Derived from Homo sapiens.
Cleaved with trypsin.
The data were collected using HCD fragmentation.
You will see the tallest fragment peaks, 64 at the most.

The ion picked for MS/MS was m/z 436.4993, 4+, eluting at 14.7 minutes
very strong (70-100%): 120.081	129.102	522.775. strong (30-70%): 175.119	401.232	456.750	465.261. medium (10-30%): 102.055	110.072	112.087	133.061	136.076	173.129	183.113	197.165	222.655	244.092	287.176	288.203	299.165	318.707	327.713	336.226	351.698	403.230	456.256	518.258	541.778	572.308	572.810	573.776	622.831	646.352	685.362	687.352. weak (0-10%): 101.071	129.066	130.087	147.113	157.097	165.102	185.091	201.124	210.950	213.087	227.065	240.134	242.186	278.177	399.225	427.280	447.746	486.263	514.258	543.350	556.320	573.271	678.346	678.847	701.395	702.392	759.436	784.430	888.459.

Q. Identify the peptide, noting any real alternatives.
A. KIKETVDQVEELRR
Estimated probability: 0.99

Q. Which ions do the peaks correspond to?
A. 101.071 = Q immonium, 102.055 = E immonium, 112.087 = R-NH3 immonium, 173.129 = int(TV-CO), 175.119 = y1, 183.113 = int(TV-H2O), 201.124 = int(TV), 222.655 = y3²⁺, 242.186 = b2, 244.092 = int(DQ), 287.176 = y4²⁺, 351.698 = y5²⁺, 399.225 = b7-NH3²⁺, 401.232 = y6²⁺, 427.280 = y3-NH3, 456.256 = y7-H2O²⁺, 456.750 = y7-NH3²⁺, 465.261 = y7²⁺, 514.258 = y8-NH3²⁺, 522.775 = y8²⁺, 556.320 = y4-NH3, 572.308 = y9²⁺, 572.810 = y9²⁺ M+1, 622.831 = y10²⁺, 678.346 = y11-H2O²⁺, 678.847 = y11-H2O²⁺ M+1, 685.362 = y5-NH3, 687.352 = y11²⁺, 702.392 = y5, 784.430 = y6-NH3

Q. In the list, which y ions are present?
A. y1, y3, y4, y5, y6, y7, y8, y9, y10 and y11.

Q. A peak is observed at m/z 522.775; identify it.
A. It is y8²⁺ at m/z 522.775: the last 8 residues (DQVEELRR), charge 2+.

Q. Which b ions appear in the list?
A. b2.